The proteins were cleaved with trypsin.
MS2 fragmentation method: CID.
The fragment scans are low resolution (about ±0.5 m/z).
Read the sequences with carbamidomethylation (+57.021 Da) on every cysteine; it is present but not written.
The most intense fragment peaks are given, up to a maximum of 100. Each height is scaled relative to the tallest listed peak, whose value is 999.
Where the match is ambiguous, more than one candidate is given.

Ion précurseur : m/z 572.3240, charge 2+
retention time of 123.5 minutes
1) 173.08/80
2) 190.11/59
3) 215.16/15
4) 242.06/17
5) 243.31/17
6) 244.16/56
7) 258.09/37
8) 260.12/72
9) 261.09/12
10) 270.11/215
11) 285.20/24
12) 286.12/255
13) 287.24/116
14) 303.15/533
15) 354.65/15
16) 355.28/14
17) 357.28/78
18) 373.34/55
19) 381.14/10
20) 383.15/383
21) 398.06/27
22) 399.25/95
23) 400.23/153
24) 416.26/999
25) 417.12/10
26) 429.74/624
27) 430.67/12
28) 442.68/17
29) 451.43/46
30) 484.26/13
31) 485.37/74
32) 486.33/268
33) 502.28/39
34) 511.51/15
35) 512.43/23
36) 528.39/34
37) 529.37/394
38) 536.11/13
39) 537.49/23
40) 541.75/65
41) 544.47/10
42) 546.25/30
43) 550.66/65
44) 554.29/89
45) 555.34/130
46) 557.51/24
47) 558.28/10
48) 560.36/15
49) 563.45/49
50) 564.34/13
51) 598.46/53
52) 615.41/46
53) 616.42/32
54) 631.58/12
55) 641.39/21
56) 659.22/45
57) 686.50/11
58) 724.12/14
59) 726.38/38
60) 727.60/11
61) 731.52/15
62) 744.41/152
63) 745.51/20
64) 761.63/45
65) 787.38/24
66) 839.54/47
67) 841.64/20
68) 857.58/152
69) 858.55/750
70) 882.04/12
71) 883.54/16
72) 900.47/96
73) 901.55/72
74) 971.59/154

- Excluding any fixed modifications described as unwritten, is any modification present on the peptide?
  Yes, carbamylation on the N-terminus.

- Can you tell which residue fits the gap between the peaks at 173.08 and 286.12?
  The peaks are 113.04 apart, matching leucine or isoleucine (L/I) with residue mass 113.08.

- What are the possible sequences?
  [Carbamyl]-ELPYLQLPK
Confidence: fairly confident, 90%

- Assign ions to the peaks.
  244.16 y2; 357.28 y3; 485.37 y4; 598.46 y5; 858.55 y7; 429.74 y7++; 971.59 y8; 486.33 y8++; 173.08 b1; 286.12 b2; 383.15 b3; 546.25 b4; 659.22 b5; 787.38 b6; 900.47 b7; 744.41 y6-NH3; 528.39 b4-H2O; 641.39 b5-H2O; 258.09 a2; 563.45 precursor-H2O++; 745.51 y6-NH3 M+1

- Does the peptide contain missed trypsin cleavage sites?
  No missed cleavages.

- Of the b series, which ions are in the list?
  b1, b2, b3, b4, b5, b6 and b7.

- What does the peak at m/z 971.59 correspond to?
  The ion y8 accounts for m/z 971.59: the last 8 residues (LPYLQLPK), charge 1+.